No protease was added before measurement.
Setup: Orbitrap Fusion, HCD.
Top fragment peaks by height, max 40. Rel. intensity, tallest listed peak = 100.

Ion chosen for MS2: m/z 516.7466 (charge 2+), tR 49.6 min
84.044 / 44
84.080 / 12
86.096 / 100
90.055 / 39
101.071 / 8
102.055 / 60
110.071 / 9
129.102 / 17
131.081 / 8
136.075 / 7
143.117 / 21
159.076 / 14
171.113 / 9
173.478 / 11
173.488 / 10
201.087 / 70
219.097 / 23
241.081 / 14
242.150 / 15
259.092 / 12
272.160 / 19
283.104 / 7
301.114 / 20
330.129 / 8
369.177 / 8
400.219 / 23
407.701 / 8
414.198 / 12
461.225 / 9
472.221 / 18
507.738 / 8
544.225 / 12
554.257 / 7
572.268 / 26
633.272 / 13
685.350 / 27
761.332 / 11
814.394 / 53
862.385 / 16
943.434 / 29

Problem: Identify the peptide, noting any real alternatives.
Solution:
- SAIQGDIEEA, 99%

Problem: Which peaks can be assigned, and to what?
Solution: 86.096 imm(L/I), 201.087 y2-H2O, 102.055 imm(E), 814.394 b8, 84.044 imm(E-H2O), 90.055 y1, 943.434 b9, 685.350 b7, 572.268 b6, 400.219 b4, 219.097 y2, 301.114 QGD internal, 272.160 b3, 242.150 IQ internal, 241.081 EE-H2O internal, 159.076 b2, 633.272 y6, 259.092 EE internal, 414.198 IQGD internal, 761.332 y7, 461.225 y4, 131.081 a2, 507.738 p-H2O 2+, 101.071 imm(Q), 330.129 y3-H2O, 554.257 b6-H2O

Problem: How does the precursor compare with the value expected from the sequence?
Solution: theoretical_mz=516.7458; error=+1.5 ppm.